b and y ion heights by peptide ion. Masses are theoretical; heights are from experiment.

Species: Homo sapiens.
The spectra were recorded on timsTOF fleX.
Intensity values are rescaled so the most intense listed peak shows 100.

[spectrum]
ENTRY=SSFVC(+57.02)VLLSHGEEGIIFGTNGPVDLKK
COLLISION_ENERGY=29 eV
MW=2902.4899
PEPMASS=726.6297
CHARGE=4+
m/z | intensidad | asignación
:-: | :-: | :-:
421.21 | 22 | b4
514.79 | 100 | y10^2
680.31 | 57 | b6
756.46 | 32 | y7
870.50 | 8 | y8
938.47 | 61 | b17^2
956.00 | 56 | y18^2
999.52 | 65 | y19^2
1028.57 | 41 | y10
1162.14 | 49 | y22^2
1175.64 | 73 | y11

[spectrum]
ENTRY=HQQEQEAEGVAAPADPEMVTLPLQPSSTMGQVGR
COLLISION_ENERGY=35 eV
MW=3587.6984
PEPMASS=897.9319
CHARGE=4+
m/z | intensidad | asignación
:-: | :-: | :-:
568.75 | 95 | b10^2
901.47 | 11 | y17^2
1019.49 | 96 | y10
1037.43 | 86 | b9
1107.55 | 56 | y21^2
1136.50 | 48 | b10
1156.07 | 100 | y22^2
1357.69 | 34 | y13
1446.66 | 30 | b14

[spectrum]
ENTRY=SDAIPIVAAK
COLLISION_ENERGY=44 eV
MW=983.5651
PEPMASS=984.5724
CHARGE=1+
m/z | intensidad | asignación
:-: | :-: | :-:
289.19 | 42 | y3
388.26 | 23 | y4
597.32 | 47 | b6
598.39 | 100 | y6
696.39 | 31 | b7
767.43 | 45 | b8
782.51 | 29 | y8
838.47 | 20 | b9

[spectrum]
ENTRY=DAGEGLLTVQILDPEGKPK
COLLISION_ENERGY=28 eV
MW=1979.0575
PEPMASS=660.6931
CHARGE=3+
m/z | intensidad | asignación
:-: | :-: | :-:
244.09 | 39 | b3
244.17 | 4 | y2
373.14 | 63 | b4
429.28 | 19 | y4
430.16 | 24 | b5
543.24 | 34 | b6
562.82 | 31 | y10^2
612.35 | 38 | y11^2
655.38 | 55 | y6
656.33 | 32 | b7
662.88 | 38 | y12^2
719.42 | 50 | y13^2
757.37 | 26 | b8
770.40 | 32 | y7
775.96 | 33 | y14^2
804.47 | 100 | y15^2
856.44 | 28 | b9
868.99 | 30 | y16^2
883.49 | 39 | y8
897.50 | 94 | y17^2
933.02 | 4 | y18^2
996.57 | 21 | y9
1124.63 | 22 | y10
1223.70 | 14 | y11
1324.75 | 11 | y12

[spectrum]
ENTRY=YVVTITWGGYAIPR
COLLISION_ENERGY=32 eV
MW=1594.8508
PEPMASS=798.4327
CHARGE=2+
m/z | intensidad | asignación
:-: | :-: | :-:
263.14 | 43 | b2
272.17 | 58 | y2
362.21 | 50 | b3
385.26 | 61 | y3
456.29 | 93 | y4
463.26 | 59 | b4
576.34 | 34 | b5
619.36 | 48 | y5
676.38 | 18 | y6
677.39 | 48 | b6
733.40 | 51 | y7
863.47 | 85 | b7
919.48 | 75 | y8
920.49 | 42 | b8
977.51 | 20 | b9
1020.53 | 100 | y9
1133.61 | 34 | y10
1140.57 | 41 | b10
1211.61 | 22 | b11
1234.66 | 39 | y11
1324.69 | 61 | b12
1333.73 | 45 | y12

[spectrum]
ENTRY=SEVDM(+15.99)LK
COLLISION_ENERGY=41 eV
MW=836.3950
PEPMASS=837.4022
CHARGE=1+
m/z | intensidad | asignación
:-: | :-: | :-:
407.23 | 41 | y3
431.18 | 13 | b4
522.26 | 75 | y4
578.21 | 100 | b5
621.33 | 79 | y5
691.30 | 62 | b6

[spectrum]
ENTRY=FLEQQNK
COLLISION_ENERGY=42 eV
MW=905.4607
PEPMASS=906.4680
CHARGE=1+
m/z | intensidad | asignación
:-: | :-: | :-:
389.21 | 74 | y3
390.20 | 100 | b3
517.27 | 93 | y4
646.32 | 85 | y5
646.32 | 77 | b5
759.40 | 15 | y6
760.36 | 41 | b6

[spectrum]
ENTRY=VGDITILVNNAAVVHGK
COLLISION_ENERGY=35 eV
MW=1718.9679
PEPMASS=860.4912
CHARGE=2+
m/z | intensidad | asignación
:-: | :-: | :-:
272.12 | 86 | b3
341.19 | 82 | y3
385.21 | 59 | b4
440.26 | 42 | y4
539.33 | 82 | y5
599.34 | 100 | b6
610.37 | 48 | y6
712.42 | 31 | b7
795.45 | 61 | y8
811.49 | 84 | b8
909.49 | 53 | y9
925.54 | 23 | b9
1008.56 | 41 | y10
1039.58 | 88 | b10
1121.64 | 72 | y11
1234.73 | 62 | y12
1280.72 | 36 | b13
1335.77 | 47 | y13

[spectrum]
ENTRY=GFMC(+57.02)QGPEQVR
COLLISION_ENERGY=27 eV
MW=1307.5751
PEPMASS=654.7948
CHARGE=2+
m/z | intensidad | asignación
:-: | :-: | :-:
274.19 | 55 | y2
624.23 | 100 | b5
628.34 | 48 | y5
681.25 | 33 | b6
685.36 | 71 | y6
778.30 | 43 | b7
907.34 | 32 | b8
973.45 | 11 | y8
1035.40 | 33 | b9

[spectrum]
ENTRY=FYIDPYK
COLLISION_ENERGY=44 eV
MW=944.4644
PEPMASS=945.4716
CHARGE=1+
m/z | intensidad | asignación
:-: | :-: | :-:
311.14 | 82 | b2
407.23 | 100 | y3
522.26 | 81 | y4
539.25 | 60 | b4
635.34 | 59 | y5

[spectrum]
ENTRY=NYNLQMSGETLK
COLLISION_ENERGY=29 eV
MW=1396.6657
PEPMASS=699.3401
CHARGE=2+
m/z | intensidad | asignación
:-: | :-: | :-:
278.11 | 42 | b2
392.16 | 100 | b3
505.24 | 42 | b4
547.31 | 51 | y5
633.30 | 33 | b5
634.34 | 52 | y6
765.38 | 33 | y7
893.44 | 51 | y8
908.39 | 31 | b8
1006.52 | 60 | y9
1120.57 | 37 | y10
1138.48 | 50 | b10

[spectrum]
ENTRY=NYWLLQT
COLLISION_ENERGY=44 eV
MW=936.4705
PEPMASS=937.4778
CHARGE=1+
m/z | intensidad | asignación
:-: | :-: | :-:
464.19 | 100 | b3
474.29 | 27 | y4
577.28 | 37 | b4
660.37 | 44 | y5
690.36 | 36 | b5
818.42 | 21 | b6

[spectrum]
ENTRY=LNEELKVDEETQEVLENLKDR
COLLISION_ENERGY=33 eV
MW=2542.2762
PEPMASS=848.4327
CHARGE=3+
m/z | intensidad | asignación
:-: | :-: | :-:
323.19 | 11 | y5^2
357.18 | 24 | b3
486.22 | 85 | b4
558.31 | 23 | y9^2
599.30 | 79 | b5
600.29 | 23 | b10^2
622.34 | 14 | y10^2
645.37 | 36 | y5
714.85 | 65 | b12^2
737.38 | 11 | y12^2
774.41 | 74 | y6
826.47 | 13 | b7
828.90 | 51 | b14^2
887.49 | 62 | y7
941.49 | 63 | b8
986.56 | 55 | y8
1006.99 | 62 | b17^2
1063.53 | 99 | b18^2
1094.06 | 77 | y18^2
1115.61 | 100 | y9
1215.60 | 79 | y20^2